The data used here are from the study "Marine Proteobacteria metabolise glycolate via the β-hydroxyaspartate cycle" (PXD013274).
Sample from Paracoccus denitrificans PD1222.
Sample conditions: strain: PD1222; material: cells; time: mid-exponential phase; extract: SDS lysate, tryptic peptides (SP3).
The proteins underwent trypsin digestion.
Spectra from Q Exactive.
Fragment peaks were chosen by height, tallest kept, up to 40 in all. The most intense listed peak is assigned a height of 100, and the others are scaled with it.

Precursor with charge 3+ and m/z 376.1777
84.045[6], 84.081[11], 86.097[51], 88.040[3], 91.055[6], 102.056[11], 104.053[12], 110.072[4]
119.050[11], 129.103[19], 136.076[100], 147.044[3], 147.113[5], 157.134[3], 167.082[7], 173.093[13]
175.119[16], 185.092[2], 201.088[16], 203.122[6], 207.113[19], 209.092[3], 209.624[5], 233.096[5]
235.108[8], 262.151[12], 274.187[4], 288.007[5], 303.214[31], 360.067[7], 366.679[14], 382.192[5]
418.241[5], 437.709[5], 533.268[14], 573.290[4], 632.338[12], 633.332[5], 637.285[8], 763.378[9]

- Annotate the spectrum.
  175.12: y1 +R
303.21: y2 +K
418.24: y3 +D
209.62: y3^2
533.27: y4 +D
632.34: y5 +V
763.38: y6 +M
382.19: y6^2
235.11: b2 +YA
437.71: y7-H2O^2
207.11: a2
173.09: internal-AE-CO
201.09: internal-AE
84.05: imm E-H2O
84.08: imm K-NH3
88.04: imm D
102.06: imm E
104.05: imm M
136.08: imm Y

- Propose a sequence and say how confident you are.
  YAEMVDDKR - near certain, 99%

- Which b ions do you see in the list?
  b2.

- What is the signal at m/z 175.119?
  At m/z 175.119: y1, corresponding to the last residue (R), charge 1+.